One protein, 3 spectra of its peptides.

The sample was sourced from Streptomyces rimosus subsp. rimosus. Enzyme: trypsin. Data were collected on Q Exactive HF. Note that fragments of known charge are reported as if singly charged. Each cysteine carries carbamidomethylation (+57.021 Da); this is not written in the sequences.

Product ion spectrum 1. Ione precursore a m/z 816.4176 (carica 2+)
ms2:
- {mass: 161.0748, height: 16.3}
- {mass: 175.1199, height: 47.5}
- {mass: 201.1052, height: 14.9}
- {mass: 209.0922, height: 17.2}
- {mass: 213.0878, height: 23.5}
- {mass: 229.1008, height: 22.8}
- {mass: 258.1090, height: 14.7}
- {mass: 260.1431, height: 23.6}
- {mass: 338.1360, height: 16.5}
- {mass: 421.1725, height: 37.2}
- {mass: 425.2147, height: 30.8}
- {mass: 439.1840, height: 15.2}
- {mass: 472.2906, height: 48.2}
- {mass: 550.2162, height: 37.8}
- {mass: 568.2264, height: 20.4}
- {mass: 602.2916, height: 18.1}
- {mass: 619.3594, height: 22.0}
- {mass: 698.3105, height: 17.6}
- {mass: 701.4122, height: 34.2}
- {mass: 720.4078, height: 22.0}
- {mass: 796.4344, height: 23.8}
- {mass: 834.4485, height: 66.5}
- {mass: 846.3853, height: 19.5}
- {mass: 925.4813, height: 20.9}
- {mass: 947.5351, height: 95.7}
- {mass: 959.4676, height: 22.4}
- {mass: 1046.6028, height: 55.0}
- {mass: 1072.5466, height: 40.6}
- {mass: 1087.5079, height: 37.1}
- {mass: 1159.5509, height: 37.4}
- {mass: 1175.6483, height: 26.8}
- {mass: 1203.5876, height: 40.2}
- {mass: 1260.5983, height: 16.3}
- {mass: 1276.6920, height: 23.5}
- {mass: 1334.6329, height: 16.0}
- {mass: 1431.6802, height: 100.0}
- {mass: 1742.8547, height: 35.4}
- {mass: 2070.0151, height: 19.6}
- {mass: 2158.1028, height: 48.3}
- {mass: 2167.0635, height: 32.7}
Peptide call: EPETEVLNTFPVTR (firm, 99%)
Labelled peaks: 947.5351 is y8, 834.4485 is y7, 1046.6028 is y9, 472.2906 is y4, 175.1199 is y1, 1175.6483 is y10, 1276.6920 is y11, 619.3594 is y5, 720.4078 is y6, 568.2264 is b5-H2O, 209.0922 is b2-H2O, 338.1360 is b3-H2O, 439.1840 is b4-H2O

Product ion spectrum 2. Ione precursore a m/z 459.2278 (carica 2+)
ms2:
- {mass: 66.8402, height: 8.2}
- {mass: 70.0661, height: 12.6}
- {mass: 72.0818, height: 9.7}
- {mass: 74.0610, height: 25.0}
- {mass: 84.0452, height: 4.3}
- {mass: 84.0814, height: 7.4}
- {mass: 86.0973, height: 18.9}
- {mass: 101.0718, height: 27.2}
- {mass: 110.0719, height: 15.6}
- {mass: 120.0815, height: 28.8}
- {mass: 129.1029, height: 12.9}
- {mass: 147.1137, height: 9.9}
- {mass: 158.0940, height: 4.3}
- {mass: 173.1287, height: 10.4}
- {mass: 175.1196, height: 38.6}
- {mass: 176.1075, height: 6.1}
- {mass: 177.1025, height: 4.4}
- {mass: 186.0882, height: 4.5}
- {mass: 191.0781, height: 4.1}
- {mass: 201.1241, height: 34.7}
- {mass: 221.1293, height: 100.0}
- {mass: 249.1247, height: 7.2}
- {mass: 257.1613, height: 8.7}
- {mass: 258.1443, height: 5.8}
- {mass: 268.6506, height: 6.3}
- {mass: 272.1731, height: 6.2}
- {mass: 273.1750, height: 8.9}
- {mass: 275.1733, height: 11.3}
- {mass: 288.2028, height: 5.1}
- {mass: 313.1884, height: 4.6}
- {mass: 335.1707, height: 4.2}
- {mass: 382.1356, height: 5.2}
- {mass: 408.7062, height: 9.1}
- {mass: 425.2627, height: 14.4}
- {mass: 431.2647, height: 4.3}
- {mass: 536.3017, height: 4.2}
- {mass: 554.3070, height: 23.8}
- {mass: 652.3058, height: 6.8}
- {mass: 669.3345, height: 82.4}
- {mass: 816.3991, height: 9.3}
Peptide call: TFDEHIR (firm, 99%)
Labelled peaks: 221.1293 is a2, 669.3345 is y5, 175.1196 is y1, 120.0815 is F immonium, 74.0610 is a1, 554.3070 is y4, 86.0973 is L/I immonium, 110.0719 is H immonium, 425.2627 is y3, 816.3991 is y6, 408.7062 is y6^2, 249.1247 is b2, 652.3058 is y5-NH3, 268.6506 is y4-H2O^2, 382.1356 is internal DEH, 288.2028 is y2, 158.0940 is y1-NH3, 84.0452 is E-H2O immonium, 335.1707 is y5^2, 536.3017 is y4-H2O

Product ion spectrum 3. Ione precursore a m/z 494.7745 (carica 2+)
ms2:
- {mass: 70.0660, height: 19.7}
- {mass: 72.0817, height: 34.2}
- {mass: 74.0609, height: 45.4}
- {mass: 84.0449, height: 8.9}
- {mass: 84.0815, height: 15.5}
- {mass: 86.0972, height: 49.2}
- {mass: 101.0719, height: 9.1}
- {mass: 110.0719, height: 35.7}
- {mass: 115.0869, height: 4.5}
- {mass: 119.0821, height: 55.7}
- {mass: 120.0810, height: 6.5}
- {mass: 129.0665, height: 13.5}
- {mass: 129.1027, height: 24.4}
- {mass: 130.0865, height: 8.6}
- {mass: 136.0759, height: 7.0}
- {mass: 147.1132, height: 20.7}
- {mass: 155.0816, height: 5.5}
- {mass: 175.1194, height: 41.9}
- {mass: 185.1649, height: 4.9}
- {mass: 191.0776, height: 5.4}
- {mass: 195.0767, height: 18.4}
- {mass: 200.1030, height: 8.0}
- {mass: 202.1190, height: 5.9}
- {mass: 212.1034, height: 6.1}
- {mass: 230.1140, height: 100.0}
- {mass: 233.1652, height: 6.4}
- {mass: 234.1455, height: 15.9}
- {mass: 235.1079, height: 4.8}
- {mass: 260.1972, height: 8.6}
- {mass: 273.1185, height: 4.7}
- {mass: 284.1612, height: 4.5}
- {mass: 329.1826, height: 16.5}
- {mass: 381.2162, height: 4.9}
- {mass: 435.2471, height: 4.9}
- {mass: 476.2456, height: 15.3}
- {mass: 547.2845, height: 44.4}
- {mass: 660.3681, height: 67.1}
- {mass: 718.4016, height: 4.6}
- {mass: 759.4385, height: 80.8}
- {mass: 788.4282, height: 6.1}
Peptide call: TQVLASVDR (firm, 99%)
Labelled peaks: 230.1140 is b2, 759.4385 is y7, 660.3681 is y6, 86.0972 is L/I immonium, 74.0609 is a1, 547.2845 is y5, 175.1194 is y1, 72.0817 is V immonium, 329.1826 is b3, 476.2456 is y4, 101.0719 is Q immonium, 84.0449 is Q-NH3 immonium, 212.1034 is b2-H2O, 202.1190 is a2, 435.2471 is y8-H2O^2, 273.1185 is y2-NH3

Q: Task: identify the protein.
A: Hydrolase YxeP (yxeP3, A0ABY3Z4G2).

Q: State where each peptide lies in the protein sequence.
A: TFDEHIR (269-275), TQVLASVDR (276-284), EPETEVLNTFPVTR (298-311).

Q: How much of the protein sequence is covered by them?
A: Sequence coverage: 30/417 residues, 7%.